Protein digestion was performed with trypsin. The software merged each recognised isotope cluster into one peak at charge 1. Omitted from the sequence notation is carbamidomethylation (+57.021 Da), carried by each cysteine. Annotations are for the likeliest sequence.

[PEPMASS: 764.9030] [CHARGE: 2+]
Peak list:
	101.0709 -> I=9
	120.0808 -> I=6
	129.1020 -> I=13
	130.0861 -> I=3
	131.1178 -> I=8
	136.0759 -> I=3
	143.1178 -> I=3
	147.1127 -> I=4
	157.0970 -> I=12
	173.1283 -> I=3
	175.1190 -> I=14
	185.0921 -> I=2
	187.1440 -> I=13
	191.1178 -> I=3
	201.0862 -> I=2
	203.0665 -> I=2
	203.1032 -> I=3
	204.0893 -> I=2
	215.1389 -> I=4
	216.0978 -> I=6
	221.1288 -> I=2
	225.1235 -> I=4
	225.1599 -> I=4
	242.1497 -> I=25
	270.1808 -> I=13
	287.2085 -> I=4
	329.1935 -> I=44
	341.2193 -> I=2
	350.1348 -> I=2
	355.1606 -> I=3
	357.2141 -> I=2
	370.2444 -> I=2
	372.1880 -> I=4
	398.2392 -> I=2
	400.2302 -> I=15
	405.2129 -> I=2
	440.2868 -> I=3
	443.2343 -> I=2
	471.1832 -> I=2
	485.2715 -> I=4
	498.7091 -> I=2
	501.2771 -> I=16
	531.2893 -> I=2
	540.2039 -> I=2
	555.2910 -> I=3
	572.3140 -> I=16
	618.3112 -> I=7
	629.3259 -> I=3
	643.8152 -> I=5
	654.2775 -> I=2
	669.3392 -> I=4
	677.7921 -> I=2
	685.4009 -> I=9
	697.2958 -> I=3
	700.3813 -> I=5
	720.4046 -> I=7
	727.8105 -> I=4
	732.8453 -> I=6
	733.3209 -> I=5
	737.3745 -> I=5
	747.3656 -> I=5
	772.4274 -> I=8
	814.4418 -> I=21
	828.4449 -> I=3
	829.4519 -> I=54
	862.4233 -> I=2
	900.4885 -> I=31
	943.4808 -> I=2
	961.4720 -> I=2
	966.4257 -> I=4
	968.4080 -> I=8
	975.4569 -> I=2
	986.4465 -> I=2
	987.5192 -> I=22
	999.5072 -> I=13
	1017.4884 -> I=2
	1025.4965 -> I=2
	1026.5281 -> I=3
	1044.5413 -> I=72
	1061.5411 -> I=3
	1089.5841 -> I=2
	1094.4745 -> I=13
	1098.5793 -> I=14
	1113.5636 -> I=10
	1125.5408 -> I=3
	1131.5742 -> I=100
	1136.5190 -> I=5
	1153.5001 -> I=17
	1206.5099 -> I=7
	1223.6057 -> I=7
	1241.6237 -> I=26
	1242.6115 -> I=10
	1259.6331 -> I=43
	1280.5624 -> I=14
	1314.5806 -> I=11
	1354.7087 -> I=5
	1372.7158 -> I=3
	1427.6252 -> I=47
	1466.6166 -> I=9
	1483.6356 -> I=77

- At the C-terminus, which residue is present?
  Arginine (R).

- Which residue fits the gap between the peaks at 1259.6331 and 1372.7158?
  Subtraction gives 113.0827, which matches the residue mass of leucine or isoleucine (L/I) (113.0841).

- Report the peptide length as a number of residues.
  17 residues.

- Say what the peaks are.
  175.1190 → y1 +R
329.1935 → y3 +PG
400.2302 → y4 +A
501.2771 → y5 +T
572.3140 → y6 +A
685.4009 → y7 +L
772.4274 → y8 +S
829.4519 → y9 +G
900.4885 → y10 +A
987.5192 → y11 +S
1044.5413 → y12 +G
1131.5742 → y13 +S
1259.6331 → y14 +Q
1372.7158 → y15 +I
157.0970 → b2 +GV
270.1808 → b3 +I
398.2392 → b4 +Q
485.2715 → b5 +S
629.3259 → b7 +GS
555.2910 → y6-17
1026.5281 → y12-18
1113.5636 → y13-18
1241.6237 → y14-18
1242.6115 → y14-17
129.1020 → a2
370.2444 → a4
216.0978 → int. QS
242.1497 → int. IQ
341.2193 → int. VIQ
357.2141 → int. LATA
101.0709 → Imm-Q

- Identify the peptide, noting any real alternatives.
  GVIQSGSAGSLATAPGR [probable]

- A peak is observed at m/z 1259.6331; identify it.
  The peak at m/z 1259.6331 is assigned to y14, which represents the last 14 residues (QSGSAGSLATAPGR), charge 1+.